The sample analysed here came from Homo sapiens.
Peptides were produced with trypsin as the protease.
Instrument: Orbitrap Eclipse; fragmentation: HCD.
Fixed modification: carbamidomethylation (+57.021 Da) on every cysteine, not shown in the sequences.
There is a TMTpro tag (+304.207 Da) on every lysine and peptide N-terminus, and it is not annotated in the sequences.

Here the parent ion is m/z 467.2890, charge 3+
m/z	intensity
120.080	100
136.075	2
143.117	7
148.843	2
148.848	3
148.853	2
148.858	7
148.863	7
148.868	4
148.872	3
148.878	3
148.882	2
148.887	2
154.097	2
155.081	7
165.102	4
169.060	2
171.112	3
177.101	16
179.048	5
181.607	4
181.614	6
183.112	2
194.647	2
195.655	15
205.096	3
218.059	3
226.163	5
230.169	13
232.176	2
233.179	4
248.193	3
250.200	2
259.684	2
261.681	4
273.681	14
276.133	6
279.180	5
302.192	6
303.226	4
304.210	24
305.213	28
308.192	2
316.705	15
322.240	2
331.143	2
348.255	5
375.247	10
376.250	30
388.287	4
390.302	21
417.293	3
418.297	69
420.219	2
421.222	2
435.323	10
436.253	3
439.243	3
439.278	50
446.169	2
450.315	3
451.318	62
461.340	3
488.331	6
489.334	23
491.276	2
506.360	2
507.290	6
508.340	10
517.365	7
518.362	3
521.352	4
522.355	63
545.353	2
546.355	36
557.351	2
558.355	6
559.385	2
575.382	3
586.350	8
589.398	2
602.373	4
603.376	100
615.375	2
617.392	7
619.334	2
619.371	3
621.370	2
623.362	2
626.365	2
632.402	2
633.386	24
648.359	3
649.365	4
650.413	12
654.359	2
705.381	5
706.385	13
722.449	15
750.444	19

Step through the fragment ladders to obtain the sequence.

The precursor, m/z 467.2890 with charge state 3+, has neutral mass 1398.845 Da.

The y series is read from the C-terminus and starts from water plus a proton (19.018):
y1 451.318: +432.300 = K(+304.21)
y2 522.355: +71.037 = A
y3 650.413: +128.058 = Q
Intact peptide (MH+) less the final y ion: 749.44 = a gap of unknown composition

b-ion ladder, read starting at the N-terminus, from a single proton (1.007):
b1 418.297: +417.290 = L/I with the terminal +304.21
b2 546.355: +128.058 = Q
b3 603.376: +57.021 = G
b4 750.444: +147.068 = F
Last b ion to MH+ minus water: 631.40 = a gap of unknown composition

It matches IQGFQAK, which is 1398.848 Da by calculation. The ladders do not distinguish L from I.

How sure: 98%
Assigned peaks: 120.080 (imm. F); 177.101 (internal GF-CO); 205.096 (internal GF); 226.163 (y_1^2); 261.681 (y_2^2); 276.133 (internal FQ); 305.213 (tag ion); 390.302 (a_1); 418.297 (b_1); 451.318 (y_1); 518.362 (a_2); 522.355 (y_2); 546.355 (b_2); 575.382 (a_3); 586.350 (b_3-NH3); 603.376 (b_3); 632.402 (y_3-H2O); 633.386 (y_3-NH3); 650.413 (y_3); 722.449 (a_4); 750.444 (b_4)